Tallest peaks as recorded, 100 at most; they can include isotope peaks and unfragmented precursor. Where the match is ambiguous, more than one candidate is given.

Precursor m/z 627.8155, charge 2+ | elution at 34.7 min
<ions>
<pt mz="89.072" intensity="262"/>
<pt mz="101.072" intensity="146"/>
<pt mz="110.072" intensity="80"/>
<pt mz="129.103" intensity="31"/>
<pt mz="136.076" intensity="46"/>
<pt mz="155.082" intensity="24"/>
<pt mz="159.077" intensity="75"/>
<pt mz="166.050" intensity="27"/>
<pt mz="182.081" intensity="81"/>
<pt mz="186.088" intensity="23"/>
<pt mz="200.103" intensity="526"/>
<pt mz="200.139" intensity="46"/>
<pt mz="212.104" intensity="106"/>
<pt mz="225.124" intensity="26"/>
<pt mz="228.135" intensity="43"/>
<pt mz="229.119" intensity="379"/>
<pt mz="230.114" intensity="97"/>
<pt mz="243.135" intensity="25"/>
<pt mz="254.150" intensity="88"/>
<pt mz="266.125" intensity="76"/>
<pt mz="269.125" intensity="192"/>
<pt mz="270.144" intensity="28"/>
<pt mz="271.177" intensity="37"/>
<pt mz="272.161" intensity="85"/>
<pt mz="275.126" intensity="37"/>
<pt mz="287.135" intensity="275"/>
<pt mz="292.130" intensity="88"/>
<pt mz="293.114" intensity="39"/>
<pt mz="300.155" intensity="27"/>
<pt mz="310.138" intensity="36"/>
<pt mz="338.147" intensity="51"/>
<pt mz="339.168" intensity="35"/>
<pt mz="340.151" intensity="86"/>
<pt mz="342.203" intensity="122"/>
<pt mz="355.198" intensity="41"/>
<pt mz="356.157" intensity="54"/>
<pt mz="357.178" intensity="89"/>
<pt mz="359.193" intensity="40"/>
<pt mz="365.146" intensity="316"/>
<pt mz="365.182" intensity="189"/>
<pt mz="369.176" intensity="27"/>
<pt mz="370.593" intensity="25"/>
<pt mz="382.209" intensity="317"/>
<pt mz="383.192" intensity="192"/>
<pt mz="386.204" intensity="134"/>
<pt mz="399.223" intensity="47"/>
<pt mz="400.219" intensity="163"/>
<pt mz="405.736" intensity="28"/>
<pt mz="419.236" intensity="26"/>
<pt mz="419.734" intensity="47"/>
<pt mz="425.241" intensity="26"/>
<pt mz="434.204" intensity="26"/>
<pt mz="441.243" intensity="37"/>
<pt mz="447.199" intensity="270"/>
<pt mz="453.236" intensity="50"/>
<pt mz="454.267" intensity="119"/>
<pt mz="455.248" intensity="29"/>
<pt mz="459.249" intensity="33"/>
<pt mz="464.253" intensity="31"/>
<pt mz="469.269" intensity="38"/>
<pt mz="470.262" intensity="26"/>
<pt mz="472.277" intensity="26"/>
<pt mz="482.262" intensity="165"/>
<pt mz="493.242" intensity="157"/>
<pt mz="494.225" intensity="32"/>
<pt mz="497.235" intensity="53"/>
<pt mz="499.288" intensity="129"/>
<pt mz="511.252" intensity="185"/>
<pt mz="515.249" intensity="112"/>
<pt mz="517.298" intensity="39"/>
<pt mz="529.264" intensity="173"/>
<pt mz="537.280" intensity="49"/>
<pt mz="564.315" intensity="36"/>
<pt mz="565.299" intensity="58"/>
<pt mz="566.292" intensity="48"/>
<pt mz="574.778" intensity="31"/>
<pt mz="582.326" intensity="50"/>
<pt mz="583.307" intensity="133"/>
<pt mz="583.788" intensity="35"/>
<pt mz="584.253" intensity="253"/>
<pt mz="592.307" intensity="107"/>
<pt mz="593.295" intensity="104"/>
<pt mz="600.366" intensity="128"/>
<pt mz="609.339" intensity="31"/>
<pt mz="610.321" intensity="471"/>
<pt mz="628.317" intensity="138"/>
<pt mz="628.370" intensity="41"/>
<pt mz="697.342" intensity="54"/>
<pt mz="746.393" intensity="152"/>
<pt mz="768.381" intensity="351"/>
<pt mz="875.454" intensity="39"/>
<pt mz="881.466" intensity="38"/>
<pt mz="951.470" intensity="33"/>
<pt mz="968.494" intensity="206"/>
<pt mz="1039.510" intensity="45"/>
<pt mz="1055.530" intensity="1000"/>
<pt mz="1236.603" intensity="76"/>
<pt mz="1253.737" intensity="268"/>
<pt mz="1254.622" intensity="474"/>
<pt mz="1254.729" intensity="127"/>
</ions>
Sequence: AQSSIALHHQY
Assignment confidence: 0.99
Elemental formula: C55H83N17O17 | Monoisotopic mass: 1253.6153 Da | Intensity explained: 40% | Bonds covered: 9 of 10 | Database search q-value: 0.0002
Peak annotations:
y1 182.081
y2 310.138
y3 447.199
y4 584.253
y5 697.342
y6 768.381
y7 881.466
y8 968.494
y9 1055.530
b2 200.103
b3 287.135
b10^2 537.280
y2-H2O 292.130
y2-NH3 293.114
y8-NH3 951.470
y10-NH3^2 583.788
b3-H2O 269.125
b4-H2O 356.157
p 1254.622
internal SIA-H2O 254.150
internal SIA 272.161
internal SSIA 359.193
internal ALHH 459.249
imm. Q 101.072
imm. H 110.072
imm. Y 136.076

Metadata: The biological source of the sample is Homo sapiens. Sample details: material: ovarian tumor tissue; clinical group: high-grade serous ovarian carcinoma; extract: MHC class I immunoprecipitated peptides (W6/32). There was no protease digestion in this experiment. Instrument for these spectra: Q Exactive HF.